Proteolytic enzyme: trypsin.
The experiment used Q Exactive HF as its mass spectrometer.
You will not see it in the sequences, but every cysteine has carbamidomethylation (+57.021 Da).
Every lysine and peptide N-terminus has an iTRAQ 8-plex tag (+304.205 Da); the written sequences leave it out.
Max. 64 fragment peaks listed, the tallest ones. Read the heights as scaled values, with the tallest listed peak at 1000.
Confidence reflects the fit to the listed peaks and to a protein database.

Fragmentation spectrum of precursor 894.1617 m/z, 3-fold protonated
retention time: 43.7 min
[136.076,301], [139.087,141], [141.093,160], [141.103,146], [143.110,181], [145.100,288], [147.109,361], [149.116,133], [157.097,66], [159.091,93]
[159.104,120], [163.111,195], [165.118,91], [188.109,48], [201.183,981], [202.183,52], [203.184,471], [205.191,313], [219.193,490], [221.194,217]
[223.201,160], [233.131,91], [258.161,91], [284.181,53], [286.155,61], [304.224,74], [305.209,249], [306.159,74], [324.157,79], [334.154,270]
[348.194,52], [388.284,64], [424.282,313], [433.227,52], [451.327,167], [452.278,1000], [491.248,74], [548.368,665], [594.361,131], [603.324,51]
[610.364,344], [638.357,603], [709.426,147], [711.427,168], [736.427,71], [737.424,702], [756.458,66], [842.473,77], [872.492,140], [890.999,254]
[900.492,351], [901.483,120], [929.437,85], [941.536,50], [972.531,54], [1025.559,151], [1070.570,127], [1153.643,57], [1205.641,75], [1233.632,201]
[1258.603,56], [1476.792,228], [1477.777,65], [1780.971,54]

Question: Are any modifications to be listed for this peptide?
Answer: None to report.

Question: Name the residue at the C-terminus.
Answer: Lysine (K)

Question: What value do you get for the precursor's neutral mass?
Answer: 2679.463 Da [(m/z − 1.00728) × 3].

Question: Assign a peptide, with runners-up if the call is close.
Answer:
* FWVYPPEKGQEYPK, probability 0.99

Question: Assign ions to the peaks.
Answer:
* 136.076 = Imm-Y
* 159.091 = Imm-W
* 286.155 = internal WV
* 305.209 = cleaved tag
* 424.282 = a1+
* 452.278 = b1+
* 548.368 = y2+
* 610.364 = a2+
* 638.357 = b2+
* 709.426 = a3+
* 711.427 = y3+
* 737.424 = b3+
* 842.473 = y9++
* 872.492 = a4+
* 890.999 = y10++
* 900.492 = b4+
* 941.536 = internal PPEKGQ
* 972.531 = y11++
* 1025.559 = y6+